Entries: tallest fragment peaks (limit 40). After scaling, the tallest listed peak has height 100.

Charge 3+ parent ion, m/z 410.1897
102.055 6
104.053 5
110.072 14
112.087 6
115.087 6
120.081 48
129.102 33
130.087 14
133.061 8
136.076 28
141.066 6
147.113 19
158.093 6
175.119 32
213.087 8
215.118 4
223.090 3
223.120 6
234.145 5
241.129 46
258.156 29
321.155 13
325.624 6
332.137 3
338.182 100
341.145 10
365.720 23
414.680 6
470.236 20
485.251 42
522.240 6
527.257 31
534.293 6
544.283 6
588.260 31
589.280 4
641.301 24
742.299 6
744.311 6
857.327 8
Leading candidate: TRPDGNCFYR
Confidence: very high, 99%
Modifications: none
Formula: C52H77N17O16S
Explained intensity: 71%
Bonds covered: 7 of 9
Protein: Ubiquitin thioesterase OTUB1 (Otub1, Q7TQI3)
Residues: 85-94
Protein's organism: Mus musculus
Precursor neutral mass: 1227.547 Da
Order not fixed by the main ion series: T1-R2, P3-D4
Marked peaks:
y_2+	338.18
F immonium	120.08
b_2-NH3+	241.13
y_3+	485.25
y_1+	175.12
b_5+	527.26
y_4+	588.26
b_2+	258.16
Y immonium	136.08
b_6+	641.30
b_4+	470.24
b_6++	321.16
internal PD	213.09
y_7-NH3+	857.33
y_1-NH3+	158.09
b_7+	744.31
R-NH3 immonium	112.09
y_6-NH3+	742.30

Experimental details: The sample is from Mus musculus. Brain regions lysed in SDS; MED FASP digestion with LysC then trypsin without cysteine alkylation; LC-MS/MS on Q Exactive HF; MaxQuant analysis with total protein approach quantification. Recorded for this sample: strain: C57BL/10J; extract: SDS lysate, MED FASP LysC and trypsin digest. Proteolytic enzyme: trypsin. Measured on Q Exactive HF (HCD).